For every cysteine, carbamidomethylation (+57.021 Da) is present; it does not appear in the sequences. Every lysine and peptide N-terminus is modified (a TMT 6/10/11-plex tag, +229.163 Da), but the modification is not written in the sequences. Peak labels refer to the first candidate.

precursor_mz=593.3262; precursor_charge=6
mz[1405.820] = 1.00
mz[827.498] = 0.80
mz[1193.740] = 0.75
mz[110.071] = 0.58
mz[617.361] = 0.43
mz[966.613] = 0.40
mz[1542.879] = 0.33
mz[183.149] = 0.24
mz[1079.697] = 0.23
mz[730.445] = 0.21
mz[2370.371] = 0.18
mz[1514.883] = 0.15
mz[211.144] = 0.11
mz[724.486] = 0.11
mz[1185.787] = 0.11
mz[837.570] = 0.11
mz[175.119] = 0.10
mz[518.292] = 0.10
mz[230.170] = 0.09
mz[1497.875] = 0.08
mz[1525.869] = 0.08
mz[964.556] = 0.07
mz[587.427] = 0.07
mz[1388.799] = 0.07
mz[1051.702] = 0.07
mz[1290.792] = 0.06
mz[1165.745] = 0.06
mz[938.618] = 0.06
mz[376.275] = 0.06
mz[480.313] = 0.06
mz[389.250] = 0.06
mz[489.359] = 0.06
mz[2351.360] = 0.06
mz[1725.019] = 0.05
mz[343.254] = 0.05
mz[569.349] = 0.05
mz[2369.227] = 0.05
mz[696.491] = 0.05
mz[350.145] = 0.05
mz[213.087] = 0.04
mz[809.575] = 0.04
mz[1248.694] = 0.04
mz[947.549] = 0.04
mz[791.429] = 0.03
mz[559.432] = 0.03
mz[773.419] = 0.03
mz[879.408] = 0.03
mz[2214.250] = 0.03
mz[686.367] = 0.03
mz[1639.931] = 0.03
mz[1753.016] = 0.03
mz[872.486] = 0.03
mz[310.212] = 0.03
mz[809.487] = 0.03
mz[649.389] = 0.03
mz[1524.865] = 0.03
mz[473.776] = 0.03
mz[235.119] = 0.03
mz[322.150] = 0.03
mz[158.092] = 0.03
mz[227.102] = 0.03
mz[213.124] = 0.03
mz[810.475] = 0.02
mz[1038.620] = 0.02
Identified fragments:
- y1 +K, 376.275
- y5, 791.429
- b1 +I, 343.254
- b3 +PE, 569.349
- y5-H2O, 773.419
- intact tag, 230.170
Proposed sequence: IPEPGCTKVPEPGCTKVPEPGCTK
Reliability: toss-up
Other possibilities: -
Neutral mass: 3553.914 Da

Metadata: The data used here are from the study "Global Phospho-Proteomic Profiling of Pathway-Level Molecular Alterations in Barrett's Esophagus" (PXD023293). The sample was obtained from Homo sapiens. Recorded for this sample: material: esophageal biopsy; multiplexed: Barrett's esophagus, paired adjacent normal and non-Barrett's control biopsies. The proteins underwent trypsin digestion. MS/MS acquired on Q Exactive HF-X. These are deconvoluted peaks, so an ion of higher charge, the precursor included, can appear at its 1+ m/z.